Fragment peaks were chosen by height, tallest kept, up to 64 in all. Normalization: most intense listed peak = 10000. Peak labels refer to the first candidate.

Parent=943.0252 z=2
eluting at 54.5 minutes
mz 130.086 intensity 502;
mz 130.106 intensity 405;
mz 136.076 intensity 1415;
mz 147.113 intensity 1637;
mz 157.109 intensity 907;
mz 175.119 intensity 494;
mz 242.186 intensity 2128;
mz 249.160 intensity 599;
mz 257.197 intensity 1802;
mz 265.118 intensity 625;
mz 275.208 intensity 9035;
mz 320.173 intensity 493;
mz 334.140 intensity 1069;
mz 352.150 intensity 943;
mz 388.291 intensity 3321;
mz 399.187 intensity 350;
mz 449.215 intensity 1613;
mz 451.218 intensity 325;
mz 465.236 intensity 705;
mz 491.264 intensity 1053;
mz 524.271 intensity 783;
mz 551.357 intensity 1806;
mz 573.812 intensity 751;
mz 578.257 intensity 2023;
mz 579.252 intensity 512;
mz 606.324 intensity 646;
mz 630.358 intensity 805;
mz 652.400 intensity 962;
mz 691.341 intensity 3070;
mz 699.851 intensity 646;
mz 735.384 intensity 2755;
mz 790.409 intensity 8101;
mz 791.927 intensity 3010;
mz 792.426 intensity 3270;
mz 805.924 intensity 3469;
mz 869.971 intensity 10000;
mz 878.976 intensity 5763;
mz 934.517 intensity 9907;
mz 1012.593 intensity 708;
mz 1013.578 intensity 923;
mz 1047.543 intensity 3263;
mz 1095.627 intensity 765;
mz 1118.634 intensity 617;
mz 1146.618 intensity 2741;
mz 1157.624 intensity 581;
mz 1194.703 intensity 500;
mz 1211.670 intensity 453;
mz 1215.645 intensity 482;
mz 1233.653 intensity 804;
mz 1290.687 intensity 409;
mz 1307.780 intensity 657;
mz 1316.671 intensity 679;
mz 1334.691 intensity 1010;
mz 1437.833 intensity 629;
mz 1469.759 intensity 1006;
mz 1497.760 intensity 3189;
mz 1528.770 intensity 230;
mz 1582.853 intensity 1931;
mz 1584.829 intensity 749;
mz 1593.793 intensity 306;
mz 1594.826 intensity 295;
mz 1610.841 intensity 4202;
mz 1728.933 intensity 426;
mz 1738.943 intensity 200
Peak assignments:
130.086	y1-NH3
136.076	Y immonium
147.113	y1
242.186	int(IK)
257.197	y2-H2O
265.118	int(TY)
275.208	y2
320.173	b2
334.140	int(STY-H2O)
352.150	int(STY)
388.291	y3
449.215	b3
451.218	int(VSTY)
465.236	int(STYI)
524.271	b8^2
551.357	y4
573.812	b9^2
578.257	b4
652.400	y5
691.341	b5
790.409	b6
805.924	b13^2
869.971	b14^2
934.517	parent-NH3^2
1047.543	b8
1095.627	y9
1146.618	b9
1194.703	y10
1215.645	b10-H2O
1233.653	b10
1307.780	y11
1316.671	b11-H2O
1334.691	b11
1469.759	a12
1497.760	b12
1582.853	a13
1593.793	b13-NH3
1610.841	b13
1728.933	y14
1738.943	b14
Plausible peptides:
  RYEEIVKEVSTYIKK: very high
Modifications: none | Precursor mass error: +0.1 ppm | Bonds covered: 13 of 14 | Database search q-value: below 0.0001 | Source protein: Elongation factor 1-alpha 1 (Eef1a1, P10126) | Position in protein: 166-180 | Measured neutral mass: 1884.036 Da | Order not shown by the fragments: K7-E8

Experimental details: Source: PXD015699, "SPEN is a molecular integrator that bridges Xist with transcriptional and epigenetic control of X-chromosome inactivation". Sample origin: Mus musculus. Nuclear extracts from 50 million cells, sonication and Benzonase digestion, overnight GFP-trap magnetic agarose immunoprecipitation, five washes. Sample details: material: nuclear extract; extract: GFP-trap immunoprecipitate. Proteins were cut into peptides with trypsin. Data were collected with HCD fragmentation on Q Exactive HF-X.